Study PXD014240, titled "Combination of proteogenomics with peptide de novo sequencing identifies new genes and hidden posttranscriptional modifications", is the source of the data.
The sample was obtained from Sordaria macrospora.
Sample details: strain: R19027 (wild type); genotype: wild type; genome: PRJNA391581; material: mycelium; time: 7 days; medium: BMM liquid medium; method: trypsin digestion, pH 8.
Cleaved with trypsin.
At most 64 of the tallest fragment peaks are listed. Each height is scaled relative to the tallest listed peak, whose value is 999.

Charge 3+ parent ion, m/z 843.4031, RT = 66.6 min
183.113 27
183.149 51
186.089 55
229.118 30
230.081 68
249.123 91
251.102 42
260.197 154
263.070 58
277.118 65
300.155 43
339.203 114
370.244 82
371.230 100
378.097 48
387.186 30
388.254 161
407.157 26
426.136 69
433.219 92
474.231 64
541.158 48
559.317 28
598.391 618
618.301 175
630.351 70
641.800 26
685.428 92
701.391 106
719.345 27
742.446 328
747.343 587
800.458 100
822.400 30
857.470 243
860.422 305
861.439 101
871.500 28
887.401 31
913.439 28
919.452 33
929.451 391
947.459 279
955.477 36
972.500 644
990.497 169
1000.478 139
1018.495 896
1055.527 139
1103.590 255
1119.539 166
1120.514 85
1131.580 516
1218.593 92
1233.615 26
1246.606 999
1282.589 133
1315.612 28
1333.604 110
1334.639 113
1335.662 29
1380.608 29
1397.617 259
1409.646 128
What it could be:
#1 RFEGQELSAIDYM[+15.9949]DDGSPIQLK (prob. 0.99)
PTMs: oxidation on M13 | Calculated monoisotopic mass: 2527.1901 Da | Precursor mass error: -1.0 ppm | Matched intensity: 86% | Cleavages seen: 16 of 21 | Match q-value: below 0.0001 | From protein: 5-oxoprolinase (SMACR_03136, A0A8S8ZXX1) | Order taken from the database: R1-E3, G4-Q5, P18-I19, L21-K22
Identified fragments:
| m/z | ion |
|---|---|
| 186.089 | int. GQ |
| 229.118 | int. ID |
| 249.123 | int. FE-28 |
| 260.197 | y2 |
| 263.070 | int. M[+15.9949]D |
| 277.118 | int. FE |
| 300.155 | int. AID |
| 339.203 | int. PIQ |
| 370.244 | y3-18 |
| 371.230 | y3-17 |
| 378.097 | int. M[+15.9949]DD |
| 387.186 | int. SAID |
| 388.254 | y3 |
| 426.136 | int. DYM[+15.9949] |
| 433.219 | b3 |
| 474.231 | b8(2+) |
| 541.158 | int. DYM[+15.9949]D |
| 598.391 | y5 |
| 618.301 | b5 |
| 641.800 | y11(2+) |
| 685.428 | y6 |
| 719.345 | a6 |
| 742.446 | y7 |
| 747.343 | b6 |
| 857.470 | y8 |
| 860.422 | b7 |
| 929.451 | b8-18 |
| 947.459 | b8 |
| 955.477 | y9-17 |
| 972.500 | y9 |
| 990.497 | a9 |
| 1000.478 | b9-18 |
| 1018.495 | b9 |
| 1103.590 | a10 |
| 1119.539 | y10 |
| 1131.580 | b10 |
| 1218.593 | y11-64 |
| 1246.606 | b11 |
| 1282.589 | y11 |
| 1380.608 | y12-17 |
| 1397.617 | y12 |